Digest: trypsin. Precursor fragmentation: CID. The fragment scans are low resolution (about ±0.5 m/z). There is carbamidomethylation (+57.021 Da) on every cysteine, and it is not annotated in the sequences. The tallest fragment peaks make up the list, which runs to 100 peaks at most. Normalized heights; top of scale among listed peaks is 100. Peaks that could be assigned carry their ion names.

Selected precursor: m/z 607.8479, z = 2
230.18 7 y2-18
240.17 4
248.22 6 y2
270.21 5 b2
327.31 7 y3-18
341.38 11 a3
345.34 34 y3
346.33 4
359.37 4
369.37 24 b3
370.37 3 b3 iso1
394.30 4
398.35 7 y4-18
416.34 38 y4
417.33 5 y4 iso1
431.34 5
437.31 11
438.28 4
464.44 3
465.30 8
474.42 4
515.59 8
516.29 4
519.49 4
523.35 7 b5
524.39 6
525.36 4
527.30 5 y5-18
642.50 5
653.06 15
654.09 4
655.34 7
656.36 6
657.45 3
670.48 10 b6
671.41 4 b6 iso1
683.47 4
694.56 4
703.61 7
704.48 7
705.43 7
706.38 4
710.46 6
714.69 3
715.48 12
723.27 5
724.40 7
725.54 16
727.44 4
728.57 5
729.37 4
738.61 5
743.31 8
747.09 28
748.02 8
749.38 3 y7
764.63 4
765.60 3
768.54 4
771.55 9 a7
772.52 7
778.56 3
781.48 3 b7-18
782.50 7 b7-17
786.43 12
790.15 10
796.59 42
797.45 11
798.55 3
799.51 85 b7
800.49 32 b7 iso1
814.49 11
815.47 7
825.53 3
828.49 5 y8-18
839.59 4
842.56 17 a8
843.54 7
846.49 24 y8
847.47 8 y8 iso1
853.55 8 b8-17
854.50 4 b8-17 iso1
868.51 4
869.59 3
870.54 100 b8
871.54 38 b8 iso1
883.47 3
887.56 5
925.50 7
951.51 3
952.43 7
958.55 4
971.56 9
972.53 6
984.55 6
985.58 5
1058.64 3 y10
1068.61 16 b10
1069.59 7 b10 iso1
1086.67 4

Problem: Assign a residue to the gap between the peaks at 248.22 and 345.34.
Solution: Difference 97.12, in line with proline (P) (residue mass 97.05).

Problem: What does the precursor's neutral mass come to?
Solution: 1213.681 Da, from (m/z − 1.00728) × 2.

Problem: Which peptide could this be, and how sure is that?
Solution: {"RLVPGFEAPTK": "almost certain"}

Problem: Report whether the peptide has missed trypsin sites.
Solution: Total missed: 1 (after R1).